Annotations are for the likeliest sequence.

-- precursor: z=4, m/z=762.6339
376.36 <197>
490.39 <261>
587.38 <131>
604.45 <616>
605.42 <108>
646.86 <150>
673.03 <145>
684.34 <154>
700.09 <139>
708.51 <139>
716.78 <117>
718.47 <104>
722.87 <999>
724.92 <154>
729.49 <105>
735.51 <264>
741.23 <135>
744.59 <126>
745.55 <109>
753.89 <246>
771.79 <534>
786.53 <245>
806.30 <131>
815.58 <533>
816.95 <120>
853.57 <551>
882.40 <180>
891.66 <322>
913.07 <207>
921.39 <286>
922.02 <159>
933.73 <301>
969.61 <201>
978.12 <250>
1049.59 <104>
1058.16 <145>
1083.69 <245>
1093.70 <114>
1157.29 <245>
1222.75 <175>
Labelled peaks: 376.36 is y1, 490.39 is y2, 604.45 is y3, 735.51 is y4, 882.40 is y5, 708.51 is y10^2, 921.39 is y14^2, 978.12 is y15^2, 1058.16 is y16^2, 729.49 is b5, 786.53 is b6, 1093.70 is b8, 816.95 is b13^2, 1083.69 is b18^2, 722.87 is b18^3, 1157.29 is b19^2, 771.79 is b19^3, 1222.75 is b20^2, 815.58 is b20^3, 853.57 is b21^3, 891.66 is b22^3, 587.38 is y3-NH3, 718.47 is y4-NH3, 933.73 is b7 or b15^2, 605.42 is y3 isotope
Shortlist:
1. [TMT6plex]-IALSDGFC[Carbamidomethyl]IDSSHPHALDFMNNK[TMT6plex] (secure, 99%)
Elemental formula: C128[13C]8H209N33[15N]2O40S2 | Theoretical neutral mass: 3046.5047 Da | Precursor error: +0.6 ppm | Bond coverage: 11 of 22 | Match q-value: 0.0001 | Protein match: BTB/POZ domain-containing protein KCTD21 (KCTD21, Q4G0X4) | Organism: Homo sapiens | Measured neutral mass: 3046.506 Da | Residues whose order the peaks leave open: I1-D5, D10-H13, P14-D18

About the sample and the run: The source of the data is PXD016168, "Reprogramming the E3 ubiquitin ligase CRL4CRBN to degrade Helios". The sample analysed here came from Homo sapiens. Sample details: run type: fraction series; strain: Jurkat; material: cells; health: T-cell acute lymphoblastic leukemia cell line; time: 4 hours; tmt channels: vehicle (DMSO) x3, ALV1 1 µM, ALV2 1 µM; fraction: 11. Protease: trypsin. Instrument: Orbitrap Fusion Lumos, CID. Fragment tolerance: 0.5 m/z.